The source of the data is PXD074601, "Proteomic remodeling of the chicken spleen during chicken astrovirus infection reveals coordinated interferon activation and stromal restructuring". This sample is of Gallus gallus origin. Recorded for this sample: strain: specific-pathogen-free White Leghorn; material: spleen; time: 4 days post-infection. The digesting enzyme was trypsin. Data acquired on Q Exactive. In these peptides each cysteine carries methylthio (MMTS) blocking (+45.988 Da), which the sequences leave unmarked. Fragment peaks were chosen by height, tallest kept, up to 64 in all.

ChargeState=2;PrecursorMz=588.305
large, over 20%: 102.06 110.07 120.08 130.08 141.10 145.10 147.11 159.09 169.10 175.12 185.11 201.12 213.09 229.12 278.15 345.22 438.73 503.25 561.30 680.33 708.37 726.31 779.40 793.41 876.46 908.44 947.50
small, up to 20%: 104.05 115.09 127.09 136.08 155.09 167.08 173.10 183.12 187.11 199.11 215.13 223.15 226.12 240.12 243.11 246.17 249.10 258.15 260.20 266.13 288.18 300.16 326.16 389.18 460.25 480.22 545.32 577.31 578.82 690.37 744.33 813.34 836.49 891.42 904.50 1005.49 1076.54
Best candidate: VEAPAFTDAVR
Confidence: 0.99
Modified residues: none; Chemical formula: C52H82N14O17; Taxon: Gallus gallus; Observed mass: 1174.595 Da
Marked peaks: 175.12 (y1+); 345.22 (y3+); 460.25 (y4+); 561.30 (y5+); 708.37 (y6+); 779.40 (y7+); 876.46 (y8+); 438.73 (y8++); 947.50 (y9+); 1076.54 (y10+); 229.12 (b2+); 300.16 (b3+); 201.12 (a2+); 102.06 (Imm-E); 120.08 (Imm-F)